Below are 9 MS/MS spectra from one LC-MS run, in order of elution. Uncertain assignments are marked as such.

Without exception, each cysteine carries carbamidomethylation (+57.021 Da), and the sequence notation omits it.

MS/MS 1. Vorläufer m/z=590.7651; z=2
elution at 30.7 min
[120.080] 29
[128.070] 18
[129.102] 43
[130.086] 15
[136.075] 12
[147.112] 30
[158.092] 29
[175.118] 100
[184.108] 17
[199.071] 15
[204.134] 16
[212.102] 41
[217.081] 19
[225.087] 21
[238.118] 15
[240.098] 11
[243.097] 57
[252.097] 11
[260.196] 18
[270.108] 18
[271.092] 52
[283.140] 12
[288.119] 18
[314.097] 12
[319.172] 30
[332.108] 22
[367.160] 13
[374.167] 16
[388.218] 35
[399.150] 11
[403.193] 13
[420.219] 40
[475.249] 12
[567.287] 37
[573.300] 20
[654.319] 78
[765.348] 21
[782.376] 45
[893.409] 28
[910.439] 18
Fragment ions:
* 175.118 = y1
* 319.172 = y3
* 420.219 = y4
* 567.287 = y5
* 654.319 = y6
* 782.376 = y7
* 910.439 = y8
* 271.092 = b2
* 399.150 = b3
* 158.092 = y1-NH3
* 403.193 = y4-NH3
* 765.348 = y7-NH3
* 893.409 = y8-NH3
* 128.070 = a1
* 243.097 = a2
* 120.080 = imm F
Suggested sequence: [+26.0157]-EDQQSFTGSR (prob. 90%)
Calculated monoisotopic mass: 1179.5156 Da; Error: +0.0 ppm; Protein: Linker for activation of T-cells family member 2 (LAT2, Q9GZY6); Precursor neutral mass: 1179.516 Da

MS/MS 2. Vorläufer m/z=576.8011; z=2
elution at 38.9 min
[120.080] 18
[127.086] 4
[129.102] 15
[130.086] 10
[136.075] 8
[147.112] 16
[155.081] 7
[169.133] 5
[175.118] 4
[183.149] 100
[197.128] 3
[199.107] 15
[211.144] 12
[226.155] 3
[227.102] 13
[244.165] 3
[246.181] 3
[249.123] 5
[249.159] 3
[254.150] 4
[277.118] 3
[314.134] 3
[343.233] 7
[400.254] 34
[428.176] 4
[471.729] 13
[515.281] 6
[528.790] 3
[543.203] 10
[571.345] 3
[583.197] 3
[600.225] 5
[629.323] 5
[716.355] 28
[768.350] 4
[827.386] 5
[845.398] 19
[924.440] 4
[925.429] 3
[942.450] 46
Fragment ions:
* 147.112 = y1
* 246.181 = y2
* 343.233 = y3
* 400.254 = y4
* 515.281 = y5
* 629.323 = y6
* 716.355 = y7
* 845.398 = y8
* 942.450 = y9
* 471.729 = y9++
* 211.144 = b2
* 129.102 = y1-H2O
* 130.086 = y1-NH3
* 827.386 = y8-H2O
* 924.440 = y9-H2O
* 925.429 = y9-NH3
* 183.149 = a2
* 127.086 = int GP-CO
* 155.081 = int GP
* 169.133 = int PV-CO
* 197.128 = int PV
* 199.107 = int PE-CO
* 227.102 = int PE
* 254.150 = int GPV
* 314.134 = int PES
* 428.176 = int PESN
* 543.203 = int PESND
* 600.225 = int PESNDG
Suggested sequence: PIPESNDGPVK (prob. 99%)
Elemental formula: C50H81N13O18; Calculated monoisotopic mass: 1151.5823 Da; Error: +4.7 ppm; Protein: Protein disulfide-isomerase A3 (PDIA3, P30101); Precursor neutral mass: 1151.588 Da

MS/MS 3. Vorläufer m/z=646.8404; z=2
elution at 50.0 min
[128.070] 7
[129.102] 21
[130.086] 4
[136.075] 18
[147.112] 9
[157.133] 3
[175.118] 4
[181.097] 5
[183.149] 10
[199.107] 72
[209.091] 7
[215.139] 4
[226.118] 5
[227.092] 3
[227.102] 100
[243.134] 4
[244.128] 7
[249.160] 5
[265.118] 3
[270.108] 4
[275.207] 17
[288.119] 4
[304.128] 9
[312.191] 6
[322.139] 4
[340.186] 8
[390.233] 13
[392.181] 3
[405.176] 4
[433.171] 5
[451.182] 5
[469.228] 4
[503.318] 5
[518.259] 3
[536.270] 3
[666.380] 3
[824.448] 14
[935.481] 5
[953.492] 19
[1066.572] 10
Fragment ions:
* 147.112 = y1
* 275.207 = y2
* 390.233 = y3
* 503.318 = y4
* 666.380 = y5
* 824.448 = y7
* 953.492 = y8
* 1066.572 = y9
* 227.102 = b2
* 340.186 = b3
* 469.228 = b4
* 129.102 = y1-H2O
* 130.086 = y1-NH3
* 935.481 = y8-H2O
* 209.091 = b2-H2O
* 128.070 = a1
* 199.107 = a2
* 312.191 = a3
* 215.139 = int IE-CO
* 243.134 = int IE
* 244.128 = int DK
* 265.118 = int TY
* 270.108 = int EGT-H2O
* 288.119 = int EGT
* 304.128 = int GTY-H2O
* 322.139 = int GTY
* 392.181 = int YID
* 451.182 = int EGTY
* 136.075 = imm Y
Suggested sequence: [+26.0157]-EAIEGTYIDKK (prob. 85%)
Calculated monoisotopic mass: 1291.6660 Da; Error: +0.2 ppm; Protein: Small ribosomal subunit protein uS17 (RPS11, P62280); Precursor neutral mass: 1291.666 Da

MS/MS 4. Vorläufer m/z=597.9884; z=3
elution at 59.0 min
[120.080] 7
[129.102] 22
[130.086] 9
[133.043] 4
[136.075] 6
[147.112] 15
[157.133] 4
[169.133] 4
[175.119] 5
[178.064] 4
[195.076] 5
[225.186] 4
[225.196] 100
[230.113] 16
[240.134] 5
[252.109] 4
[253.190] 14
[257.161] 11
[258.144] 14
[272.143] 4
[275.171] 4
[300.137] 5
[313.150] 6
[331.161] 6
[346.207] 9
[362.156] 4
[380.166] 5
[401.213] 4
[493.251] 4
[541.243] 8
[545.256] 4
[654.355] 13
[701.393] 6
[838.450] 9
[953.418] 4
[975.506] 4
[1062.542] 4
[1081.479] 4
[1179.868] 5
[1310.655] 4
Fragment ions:
* 147.112 = y1
* 275.171 = y2
* 346.207 = y3
* 701.393 = y6
* 838.450 = y7
* 975.506 = y8
* 1062.542 = y9
* 1310.655 = y11
* 253.190 = b2
* 129.102 = y1-H2O
* 130.086 = y1-NH3
* 257.161 = y2-H2O
* 258.144 = y2-NH3
* 225.196 = a2
* 230.113 = int TQ
* 252.109 = int HN
* 313.150 = int TQT-H2O
* 331.161 = int TQT
* 362.156 = int SHH
* 380.166 = int HNQ
* 493.251 = int HNQL
* 120.080 = imm F
Suggested sequence: [+26.0157]-LITQTFSHHNQLAQK (prob. 85%)
Calculated monoisotopic mass: 1790.9428 Da; Error: +0.3 ppm; Protein: Nuclear migration protein nudC (NUDC, Q9Y266); Precursor neutral mass: 1790.943 Da

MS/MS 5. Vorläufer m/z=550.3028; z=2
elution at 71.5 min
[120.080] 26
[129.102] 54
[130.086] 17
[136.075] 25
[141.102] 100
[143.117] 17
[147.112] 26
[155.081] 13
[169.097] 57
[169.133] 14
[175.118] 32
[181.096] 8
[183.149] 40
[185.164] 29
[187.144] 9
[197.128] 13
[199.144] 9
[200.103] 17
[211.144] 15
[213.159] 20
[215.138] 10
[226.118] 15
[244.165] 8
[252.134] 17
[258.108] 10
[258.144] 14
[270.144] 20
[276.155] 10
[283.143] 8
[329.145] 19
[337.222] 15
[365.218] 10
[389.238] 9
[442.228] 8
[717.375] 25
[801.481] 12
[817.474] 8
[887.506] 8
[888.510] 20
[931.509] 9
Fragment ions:
* 147.112 = y1
* 276.155 = y2
* 389.238 = y3
* 717.375 = y6
* 931.509 = y8
* 169.097 = b2
* 270.144 = b3
* 129.102 = y1-H2O
* 130.086 = y1-NH3
* 258.144 = y2-H2O
* 252.134 = b3-H2O
* 365.218 = b4-H2O
* 141.102 = a2
* 329.145 = int AQE
* 442.228 = int LAQE
Suggested sequence: [+26.0157]-AATLAQELEK (prob. 85%)
Calculated monoisotopic mass: 1098.5921 Da; Error: -0.9 ppm; Protein: Structural maintenance of chromosomes protein 1A (SMC1A, Q14683); Precursor neutral mass: 1098.591 Da

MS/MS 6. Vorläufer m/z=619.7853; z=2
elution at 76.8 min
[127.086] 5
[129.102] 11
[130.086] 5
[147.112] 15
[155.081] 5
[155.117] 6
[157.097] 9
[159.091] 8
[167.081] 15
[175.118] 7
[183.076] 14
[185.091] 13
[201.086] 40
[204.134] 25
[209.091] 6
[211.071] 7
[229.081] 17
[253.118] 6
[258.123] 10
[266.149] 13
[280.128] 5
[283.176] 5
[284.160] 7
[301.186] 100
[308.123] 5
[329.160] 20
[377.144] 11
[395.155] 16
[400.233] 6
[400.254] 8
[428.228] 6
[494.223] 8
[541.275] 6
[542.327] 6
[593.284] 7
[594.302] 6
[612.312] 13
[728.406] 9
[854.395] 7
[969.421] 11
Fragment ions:
* 175.118 = y1
* 593.284 = y4
* 854.395 = y6
* 969.421 = y7
* 253.118 = b2-NH3
* 159.091 = imm W
Suggested sequence: [+26.0157]-DKDNFWMTR (prob. 35%)
Precursor neutral mass: 1237.556 Da

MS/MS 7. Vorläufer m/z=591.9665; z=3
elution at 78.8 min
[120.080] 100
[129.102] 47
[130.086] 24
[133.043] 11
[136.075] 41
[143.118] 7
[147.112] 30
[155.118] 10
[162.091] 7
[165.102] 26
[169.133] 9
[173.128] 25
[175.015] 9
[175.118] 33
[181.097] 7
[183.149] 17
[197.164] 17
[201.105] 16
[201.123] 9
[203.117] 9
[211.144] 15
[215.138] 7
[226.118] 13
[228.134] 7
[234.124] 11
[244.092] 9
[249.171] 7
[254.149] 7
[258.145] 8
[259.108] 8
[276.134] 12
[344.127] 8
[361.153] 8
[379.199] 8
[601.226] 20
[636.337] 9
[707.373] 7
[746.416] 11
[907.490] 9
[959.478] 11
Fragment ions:
* 147.112 = y1
* 746.416 = y6
* 344.127 = b3
* 601.226 = b5
* 129.102 = y1-H2O
* 130.086 = y1-NH3
* 258.145 = y2-NH3
* 707.373 = y12-NH3++
* 201.105 = a2
* 120.080 = imm F
Suggested sequence: [+26.0157]-AMDQEITVNPQFVQK (prob. 40%)
Precursor neutral mass: 1772.878 Da

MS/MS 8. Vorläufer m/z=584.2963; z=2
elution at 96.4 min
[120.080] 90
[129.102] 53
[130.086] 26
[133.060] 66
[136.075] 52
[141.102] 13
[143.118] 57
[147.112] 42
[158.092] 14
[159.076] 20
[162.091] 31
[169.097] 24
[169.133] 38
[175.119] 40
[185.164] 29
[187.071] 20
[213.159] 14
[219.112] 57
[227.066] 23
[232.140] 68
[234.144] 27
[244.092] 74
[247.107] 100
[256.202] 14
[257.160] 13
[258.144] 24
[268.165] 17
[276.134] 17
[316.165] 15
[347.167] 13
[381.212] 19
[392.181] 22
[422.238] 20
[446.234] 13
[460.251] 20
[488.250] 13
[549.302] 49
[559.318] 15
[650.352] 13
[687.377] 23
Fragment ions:
* 147.112 = y1
* 234.144 = y2
* 381.212 = y3
* 549.302 = y5
* 247.107 = b2
* 488.250 = b4
* 129.102 = y1-H2O
* 130.086 = y1-NH3
* 162.091 = a1
* 219.112 = a2
* 460.251 = a4
* 316.165 = int PAF
* 120.080 = imm F
* 136.075 = imm Y
Suggested sequence: [+26.0157]-YGIQMPAFSK (prob. 85%)
Calculated monoisotopic mass: 1166.5794 Da; Error: -1.2 ppm; Protein: Ras GTPase-activating-like protein IQGAP1 (IQGAP1, P46940); Precursor neutral mass: 1166.578 Da

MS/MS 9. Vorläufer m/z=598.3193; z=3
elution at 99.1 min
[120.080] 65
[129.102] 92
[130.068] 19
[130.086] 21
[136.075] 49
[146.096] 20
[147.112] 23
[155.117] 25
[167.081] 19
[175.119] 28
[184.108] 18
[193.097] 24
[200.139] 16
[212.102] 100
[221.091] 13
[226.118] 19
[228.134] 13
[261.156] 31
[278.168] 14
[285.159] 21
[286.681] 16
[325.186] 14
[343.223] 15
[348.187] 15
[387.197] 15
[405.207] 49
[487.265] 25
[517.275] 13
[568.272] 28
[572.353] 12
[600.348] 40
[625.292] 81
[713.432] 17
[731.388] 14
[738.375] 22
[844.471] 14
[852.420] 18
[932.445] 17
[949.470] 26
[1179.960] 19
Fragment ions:
* 147.112 = y1
* 261.156 = y2
* 348.187 = y3
* 405.207 = y4
* 568.272 = y5
* 625.292 = y6
* 738.375 = y7
* 852.420 = y8
* 949.470 = y9
* 487.265 = b4
* 600.348 = b5
* 713.432 = b6
* 844.471 = b7
* 129.102 = y1-H2O
* 130.086 = y1-NH3
* 387.197 = y4-H2O
* 932.445 = y9-NH3
* 285.159 = b2-NH3
* 146.096 = a1
* 572.353 = a5
* 184.108 = int PN-CO
* 193.097 = int GY-CO
* 200.139 = int NI-CO
* 212.102 = int PN
* 221.091 = int GY
* 228.134 = int NI
* 325.186 = int PNI
* 120.080 = imm F
* 136.075 = imm Y
Suggested sequence: [+26.0157]-FKGQILMPNIGYGSNK (prob. 85%)
Calculated monoisotopic mass: 1791.9342 Da; Error: +1.1 ppm; Protein: Large ribosomal subunit protein eL32 (RPL32, P62910); Precursor neutral mass: 1791.936 Da

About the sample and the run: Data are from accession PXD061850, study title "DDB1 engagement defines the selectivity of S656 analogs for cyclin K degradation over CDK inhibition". Organism: Homo sapiens. OCI-AML5 cells treated with DMSO or 8 µM S656 for 5 h, lysed in Triton X-100 buffer, trypsin digested; Q Exactive HF with FAIMS stepping six compensation voltages, m/z 540-661 window; PEAKS X Pro and DEP analysis. Experimental condition: strain: OCI-AML5; material: cells. Proteins were cut into peptides with trypsin. Instrument and fragmentation method: Q Exactive HF, HCD.